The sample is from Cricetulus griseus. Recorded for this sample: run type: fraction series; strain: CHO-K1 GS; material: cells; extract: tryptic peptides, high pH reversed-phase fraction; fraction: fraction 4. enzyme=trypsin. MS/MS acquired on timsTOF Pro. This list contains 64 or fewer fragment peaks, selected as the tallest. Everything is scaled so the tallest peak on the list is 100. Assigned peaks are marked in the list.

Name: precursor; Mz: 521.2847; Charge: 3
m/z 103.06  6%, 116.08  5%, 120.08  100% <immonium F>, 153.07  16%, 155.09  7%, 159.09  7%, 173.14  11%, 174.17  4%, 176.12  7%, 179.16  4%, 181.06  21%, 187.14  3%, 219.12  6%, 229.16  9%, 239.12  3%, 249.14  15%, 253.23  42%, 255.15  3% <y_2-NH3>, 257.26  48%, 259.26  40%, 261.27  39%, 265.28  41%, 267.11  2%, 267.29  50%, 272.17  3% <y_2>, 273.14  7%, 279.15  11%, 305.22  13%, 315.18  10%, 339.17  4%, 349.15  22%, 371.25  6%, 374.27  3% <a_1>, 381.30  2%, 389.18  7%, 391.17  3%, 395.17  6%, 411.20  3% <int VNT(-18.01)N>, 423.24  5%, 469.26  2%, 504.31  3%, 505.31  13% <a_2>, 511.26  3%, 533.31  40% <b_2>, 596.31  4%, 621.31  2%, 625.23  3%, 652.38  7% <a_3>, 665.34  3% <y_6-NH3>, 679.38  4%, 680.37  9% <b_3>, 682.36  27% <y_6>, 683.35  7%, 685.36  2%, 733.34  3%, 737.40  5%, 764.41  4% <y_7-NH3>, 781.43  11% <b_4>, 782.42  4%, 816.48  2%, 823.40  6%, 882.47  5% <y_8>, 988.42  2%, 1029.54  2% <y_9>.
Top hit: (+304.21)-PMFTVNT(-18.01)NVPR (probable)
Elemental formula: C64[13C]7H113N17[15N]2O18S | Monoisotopic mass: 1560.8407 Da | Precursor mass error: -5.4 ppm | Share of listed intensity explained: 30% | Cleavages seen: 5 of 10 | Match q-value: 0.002 | Observed mass: 1560.832 Da